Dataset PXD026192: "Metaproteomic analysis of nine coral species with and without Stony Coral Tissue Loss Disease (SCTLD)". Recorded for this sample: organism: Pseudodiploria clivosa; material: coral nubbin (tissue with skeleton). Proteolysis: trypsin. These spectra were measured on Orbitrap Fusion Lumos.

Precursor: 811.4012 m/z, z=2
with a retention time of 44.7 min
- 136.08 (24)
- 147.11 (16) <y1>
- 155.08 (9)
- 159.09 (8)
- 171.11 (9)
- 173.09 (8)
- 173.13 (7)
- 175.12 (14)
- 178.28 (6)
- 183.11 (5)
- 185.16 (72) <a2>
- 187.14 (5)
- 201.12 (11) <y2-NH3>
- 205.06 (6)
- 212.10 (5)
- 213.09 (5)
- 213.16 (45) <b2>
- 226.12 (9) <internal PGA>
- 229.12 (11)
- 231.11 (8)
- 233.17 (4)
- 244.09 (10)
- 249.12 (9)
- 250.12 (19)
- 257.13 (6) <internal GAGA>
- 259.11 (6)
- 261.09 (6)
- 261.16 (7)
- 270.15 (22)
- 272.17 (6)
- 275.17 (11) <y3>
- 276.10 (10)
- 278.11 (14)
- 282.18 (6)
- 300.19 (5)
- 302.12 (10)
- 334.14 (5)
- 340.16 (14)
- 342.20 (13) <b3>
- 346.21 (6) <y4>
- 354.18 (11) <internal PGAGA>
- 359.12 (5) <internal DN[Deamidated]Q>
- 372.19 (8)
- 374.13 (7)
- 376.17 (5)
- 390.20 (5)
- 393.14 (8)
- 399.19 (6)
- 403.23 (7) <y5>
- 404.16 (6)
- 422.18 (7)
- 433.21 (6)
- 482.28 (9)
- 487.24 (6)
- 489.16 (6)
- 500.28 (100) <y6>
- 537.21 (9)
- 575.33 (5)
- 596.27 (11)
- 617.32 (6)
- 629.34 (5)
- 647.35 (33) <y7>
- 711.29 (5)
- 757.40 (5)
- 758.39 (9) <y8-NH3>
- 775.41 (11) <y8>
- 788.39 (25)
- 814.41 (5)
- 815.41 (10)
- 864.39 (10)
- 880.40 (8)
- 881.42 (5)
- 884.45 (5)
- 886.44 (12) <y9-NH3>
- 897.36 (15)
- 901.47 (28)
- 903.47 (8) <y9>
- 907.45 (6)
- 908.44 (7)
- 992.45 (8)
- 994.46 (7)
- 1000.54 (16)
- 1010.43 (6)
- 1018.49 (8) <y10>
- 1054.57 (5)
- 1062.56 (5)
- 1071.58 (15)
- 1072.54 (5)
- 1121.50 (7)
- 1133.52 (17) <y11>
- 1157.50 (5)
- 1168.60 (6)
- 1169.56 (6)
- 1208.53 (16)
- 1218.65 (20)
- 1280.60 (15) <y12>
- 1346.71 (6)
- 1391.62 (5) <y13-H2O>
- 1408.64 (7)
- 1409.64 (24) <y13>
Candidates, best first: {"LVEFDN[Deamidated]QQFPGAGAK": "98%"}
PTMs: deamidation on N6
Elemental formula: C73H108N18O24
Calculated monoisotopic mass: 1620.7784 Da
Error: +5.8 ppm
Intensity explained: 40%
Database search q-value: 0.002
Observed mass: 1620.788 Da
Residues whose order the peaks leave open: L1-V2, G13-A14